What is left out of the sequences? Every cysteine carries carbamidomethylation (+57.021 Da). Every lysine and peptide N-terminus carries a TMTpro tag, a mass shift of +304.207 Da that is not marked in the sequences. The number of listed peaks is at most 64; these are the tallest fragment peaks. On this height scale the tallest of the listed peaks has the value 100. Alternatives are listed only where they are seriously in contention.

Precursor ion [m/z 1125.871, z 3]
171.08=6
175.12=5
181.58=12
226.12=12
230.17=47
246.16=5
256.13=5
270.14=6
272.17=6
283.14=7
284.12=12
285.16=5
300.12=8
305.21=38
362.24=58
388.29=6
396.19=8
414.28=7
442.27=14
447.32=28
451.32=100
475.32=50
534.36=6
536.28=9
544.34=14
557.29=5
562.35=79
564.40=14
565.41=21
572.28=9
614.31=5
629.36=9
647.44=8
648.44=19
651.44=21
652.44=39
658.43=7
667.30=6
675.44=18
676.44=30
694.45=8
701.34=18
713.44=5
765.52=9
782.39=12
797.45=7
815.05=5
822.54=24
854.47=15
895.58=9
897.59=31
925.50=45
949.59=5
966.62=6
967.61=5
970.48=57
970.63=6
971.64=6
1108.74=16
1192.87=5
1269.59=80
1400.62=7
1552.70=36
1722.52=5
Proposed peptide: GPP[+15.9949]GPAGAP[+15.9949]GPQGFQGNPGEP[+15.9949]GEP[+15.9949]GVSGPMGPR - less likely
Precursor neutral mass: 3374.591 Da
What each peak is: 1269.59 is y13, 362.24 is b1, 970.48 is y10, 925.50 is b8, 305.21 is cleaved tag, 1552.70 is y16, 701.34 is y7, 854.47 is b7, 544.34 is a3, 284.12 is internal PGE, 226.12 is internal GPA, 782.39 is y8-H2O, 629.36 is b4, 300.12 is internal GEP[+15.9949], 396.19 is internal P[+15.9949]GPQ, 283.14 is internal GPQ, 797.45 is b6, 272.17 is y2, 270.14 is internal P[+15.9949]GV, 614.31 is y6, 557.29 is y5, 175.12 is y1

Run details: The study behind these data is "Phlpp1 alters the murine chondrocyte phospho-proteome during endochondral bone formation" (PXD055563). Origin (species): Mus musculus. Recorded for this sample: material: chondrocytes; extract: total protein (unenriched); fraction: 05. Cleavage enzyme: trypsin. Instrument = Orbitrap Fusion Lumos.